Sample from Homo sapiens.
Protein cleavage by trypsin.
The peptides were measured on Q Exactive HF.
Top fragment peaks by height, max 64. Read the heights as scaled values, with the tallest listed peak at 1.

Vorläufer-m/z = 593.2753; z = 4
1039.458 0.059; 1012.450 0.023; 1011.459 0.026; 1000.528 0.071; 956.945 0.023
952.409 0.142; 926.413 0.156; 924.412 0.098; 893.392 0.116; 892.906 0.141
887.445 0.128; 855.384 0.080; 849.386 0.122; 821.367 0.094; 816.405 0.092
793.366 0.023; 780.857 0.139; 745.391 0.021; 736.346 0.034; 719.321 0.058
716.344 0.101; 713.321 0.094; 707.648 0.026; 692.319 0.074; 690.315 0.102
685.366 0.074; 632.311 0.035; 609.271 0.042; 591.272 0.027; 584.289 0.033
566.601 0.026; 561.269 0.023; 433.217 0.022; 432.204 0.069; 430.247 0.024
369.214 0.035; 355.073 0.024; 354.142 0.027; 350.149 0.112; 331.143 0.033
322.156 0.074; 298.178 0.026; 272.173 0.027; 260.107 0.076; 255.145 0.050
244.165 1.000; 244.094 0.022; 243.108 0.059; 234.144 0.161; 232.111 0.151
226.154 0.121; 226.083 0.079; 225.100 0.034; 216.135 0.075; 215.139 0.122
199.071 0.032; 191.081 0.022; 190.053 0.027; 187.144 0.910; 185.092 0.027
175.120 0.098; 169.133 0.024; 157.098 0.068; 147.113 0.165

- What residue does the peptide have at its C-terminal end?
  R, that is, arginine.

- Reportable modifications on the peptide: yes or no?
  Yes, it carries carbamidomethylation on C17.

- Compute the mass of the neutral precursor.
  2369.072 Da, which is the difference m/z − 1.00728 multiplied by 4.

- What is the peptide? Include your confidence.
  TLENQSHETLERENQEC[+57.0215]PR (0.99)

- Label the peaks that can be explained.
  175.120  y1
187.144  a2
215.139  b2
255.145  y2-NH3
272.173  y2
354.142  SHE internal
432.204  y3
561.269  b14+++
566.601  y13+++
609.271  y9++
716.344  y11++
719.321  y17+++
780.857  y12++
849.386  y13++
892.906  y14++
956.945  y15++

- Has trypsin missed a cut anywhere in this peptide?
  Yes: after R12 (1 in all).